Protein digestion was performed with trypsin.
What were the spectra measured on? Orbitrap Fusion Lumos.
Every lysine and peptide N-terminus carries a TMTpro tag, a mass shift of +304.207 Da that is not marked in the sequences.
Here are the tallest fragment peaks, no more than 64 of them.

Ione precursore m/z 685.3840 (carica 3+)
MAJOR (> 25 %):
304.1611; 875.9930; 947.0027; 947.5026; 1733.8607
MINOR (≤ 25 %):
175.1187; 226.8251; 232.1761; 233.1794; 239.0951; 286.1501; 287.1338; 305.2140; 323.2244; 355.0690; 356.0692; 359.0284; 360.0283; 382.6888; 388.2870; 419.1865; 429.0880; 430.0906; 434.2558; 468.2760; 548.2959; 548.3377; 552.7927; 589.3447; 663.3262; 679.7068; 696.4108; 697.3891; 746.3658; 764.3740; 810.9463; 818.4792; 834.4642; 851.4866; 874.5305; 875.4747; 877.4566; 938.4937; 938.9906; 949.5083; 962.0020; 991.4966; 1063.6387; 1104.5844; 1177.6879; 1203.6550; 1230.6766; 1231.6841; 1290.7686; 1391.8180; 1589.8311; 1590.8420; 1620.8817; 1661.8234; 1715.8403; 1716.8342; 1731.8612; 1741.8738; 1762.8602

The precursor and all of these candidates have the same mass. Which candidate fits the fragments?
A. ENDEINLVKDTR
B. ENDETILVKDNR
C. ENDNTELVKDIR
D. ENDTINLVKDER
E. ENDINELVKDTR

(D)
The counts of b and y ions that match are 8 for A, 9 for B, 8 for C, 22 for D and 8 for E.

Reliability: very high
Peak labels: 175.1187: y1 | 286.1501: y2-H2O | 287.1338: y2-NH3 | 304.1611: y2 | 305.2140: tag ion | 419.1865: y3 | 434.2558: b1 | 548.2959: b2 | 589.3447: y7++ | 663.3262: b3 | 679.7068: precursor-NH3+++ | 696.4108: y9++ | 746.3658: b4-H2O | 764.3740: b4 | 810.9463: y11++ | 818.4792: b9++ | 834.4642: y4-NH3 | 851.4866: y4 | 875.9930: b10++ | 877.4566: b5 | 991.4966: b6 | 1063.6387: y6 | 1104.5844: b7 | 1177.6879: y7 | 1203.6550: b8 | 1290.7686: y8 | 1391.8180: y9 | 1620.8817: y11